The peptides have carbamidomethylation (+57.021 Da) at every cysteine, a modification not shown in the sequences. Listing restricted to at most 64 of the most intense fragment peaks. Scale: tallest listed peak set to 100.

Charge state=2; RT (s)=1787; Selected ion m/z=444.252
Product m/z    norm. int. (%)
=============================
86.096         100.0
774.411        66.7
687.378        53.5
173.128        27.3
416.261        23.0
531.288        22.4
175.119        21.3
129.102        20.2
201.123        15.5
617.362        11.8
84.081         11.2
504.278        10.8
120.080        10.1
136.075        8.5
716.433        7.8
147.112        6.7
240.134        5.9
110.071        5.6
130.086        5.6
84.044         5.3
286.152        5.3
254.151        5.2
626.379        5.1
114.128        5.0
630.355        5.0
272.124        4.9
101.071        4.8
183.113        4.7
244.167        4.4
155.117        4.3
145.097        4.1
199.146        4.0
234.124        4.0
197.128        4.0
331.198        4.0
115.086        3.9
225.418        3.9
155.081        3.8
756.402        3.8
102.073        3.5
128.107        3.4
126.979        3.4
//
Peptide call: LSGVDLQR
Probability correct: 0.99
Share of listed intensity explained: 69%; Cleavages seen: 6 of 7; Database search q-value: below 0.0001; Source protein: Uncharacterized protein (TGME49_222050, S8GJL0); Protein's organism: Toxoplasma gondii; Residues the ladder does not order: L6-Q7
Peak identities: immonium Q-NH3 = 84.044, immonium L/I = 86.096, immonium Q = 101.071, a2 = 173.128, y1 = 175.119, b2-H2O = 183.113, b2 = 201.123, b3-H2O = 240.134, int. GVD = 272.124, y2-NH3 = 286.152, y3 = 416.261, y4 = 531.288, y5 = 630.355, y6 = 687.378, y7-H2O = 756.402, y7 = 774.411

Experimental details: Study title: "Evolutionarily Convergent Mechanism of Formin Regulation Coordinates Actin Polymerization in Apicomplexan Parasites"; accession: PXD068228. Source organism: Toxoplasma gondii ME49. Sample details: strain: ME49; extract: in-gel tryptic digest. Protease used: trypsin. Run on Orbitrap Eclipse.